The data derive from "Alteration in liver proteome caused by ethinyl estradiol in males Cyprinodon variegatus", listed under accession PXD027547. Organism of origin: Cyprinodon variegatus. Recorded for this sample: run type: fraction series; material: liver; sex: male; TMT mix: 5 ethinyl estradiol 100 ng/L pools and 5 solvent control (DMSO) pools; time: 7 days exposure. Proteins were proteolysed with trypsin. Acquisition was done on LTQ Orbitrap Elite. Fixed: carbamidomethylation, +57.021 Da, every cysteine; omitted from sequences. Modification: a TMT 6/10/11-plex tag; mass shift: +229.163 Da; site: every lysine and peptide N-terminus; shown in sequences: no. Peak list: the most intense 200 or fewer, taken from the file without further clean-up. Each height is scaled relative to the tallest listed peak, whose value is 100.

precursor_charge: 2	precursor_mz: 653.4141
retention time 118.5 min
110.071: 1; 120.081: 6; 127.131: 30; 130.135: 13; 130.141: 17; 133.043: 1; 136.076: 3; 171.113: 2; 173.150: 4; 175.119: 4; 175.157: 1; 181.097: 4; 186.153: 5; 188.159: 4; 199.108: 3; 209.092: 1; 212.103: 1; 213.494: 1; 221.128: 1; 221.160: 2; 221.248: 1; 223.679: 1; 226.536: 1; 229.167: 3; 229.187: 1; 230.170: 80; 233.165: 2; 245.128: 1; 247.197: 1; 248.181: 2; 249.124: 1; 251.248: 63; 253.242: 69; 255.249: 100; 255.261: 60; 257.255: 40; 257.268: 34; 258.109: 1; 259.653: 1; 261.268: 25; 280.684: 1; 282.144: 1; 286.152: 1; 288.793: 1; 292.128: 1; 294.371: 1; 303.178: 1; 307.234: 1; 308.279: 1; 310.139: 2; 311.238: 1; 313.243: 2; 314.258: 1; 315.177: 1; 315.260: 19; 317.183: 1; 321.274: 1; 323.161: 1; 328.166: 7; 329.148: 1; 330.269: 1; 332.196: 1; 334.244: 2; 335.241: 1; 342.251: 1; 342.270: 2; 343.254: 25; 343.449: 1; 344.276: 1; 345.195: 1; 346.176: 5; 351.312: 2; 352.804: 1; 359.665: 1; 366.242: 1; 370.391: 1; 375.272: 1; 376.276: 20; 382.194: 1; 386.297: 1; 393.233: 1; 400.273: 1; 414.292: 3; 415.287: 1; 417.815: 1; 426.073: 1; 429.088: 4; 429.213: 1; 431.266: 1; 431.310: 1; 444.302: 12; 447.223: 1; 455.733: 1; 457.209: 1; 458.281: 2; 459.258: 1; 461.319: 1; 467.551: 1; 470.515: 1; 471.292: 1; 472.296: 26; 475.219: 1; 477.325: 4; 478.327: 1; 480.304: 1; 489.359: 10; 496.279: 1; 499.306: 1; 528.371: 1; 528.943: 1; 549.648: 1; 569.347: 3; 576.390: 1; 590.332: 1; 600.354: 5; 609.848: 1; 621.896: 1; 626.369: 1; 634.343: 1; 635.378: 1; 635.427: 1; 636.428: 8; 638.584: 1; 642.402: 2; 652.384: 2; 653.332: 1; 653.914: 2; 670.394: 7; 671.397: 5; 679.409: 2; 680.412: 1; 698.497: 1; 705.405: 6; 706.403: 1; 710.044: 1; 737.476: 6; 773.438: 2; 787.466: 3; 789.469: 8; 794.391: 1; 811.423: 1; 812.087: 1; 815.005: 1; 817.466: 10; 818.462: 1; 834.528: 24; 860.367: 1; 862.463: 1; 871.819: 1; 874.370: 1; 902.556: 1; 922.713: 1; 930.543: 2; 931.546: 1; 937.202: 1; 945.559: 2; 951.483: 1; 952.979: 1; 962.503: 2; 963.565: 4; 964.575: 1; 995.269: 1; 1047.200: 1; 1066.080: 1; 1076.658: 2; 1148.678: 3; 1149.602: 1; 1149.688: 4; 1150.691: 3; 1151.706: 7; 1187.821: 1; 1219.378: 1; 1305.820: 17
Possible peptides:
#1 LEPTFIK: 99%
Modified residues: only the fixed ones | Elemental formula: C57[13C]8H106N10[15N]2O15 | Explained intensity: 39% | Bonds covered: 6 of 6 | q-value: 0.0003 | Protein: Stress-induced-phosphoprotein 1 (A0A3Q2DAR3) | Protein's organism: Cyprinodon variegatus | Measured neutral mass: 1304.814 Da | Order not fixed by the main ion series: none
Assigned peaks: 120.081 is Imm-F, 127.131 is reporter ion, 130.135 is reporter ion, 130.141 is reporter ion, 230.170 is tag ion, 315.260 is a1, 328.166 is int. PTF-H2O, 343.254 is b1, 346.176 is int. PTF, 376.276 is y1, 444.302 is a2, 459.258 is int. PTFI, 472.296 is b2, 475.219 is int. EPTF, 489.359 is y2, 569.347 is b3, 636.428 is y3, 642.402 is a4, 670.394 is b4, 671.397 is b4 13C, 737.476 is y4, 789.469 is a5, 817.466 is b5, 834.528 is y5, 902.556 is a6, 930.543 is b6, 931.546 is b6 13C, 945.559 is y6-H2O, 963.565 is y6, 964.575 is y6 13C, 1305.820 is prec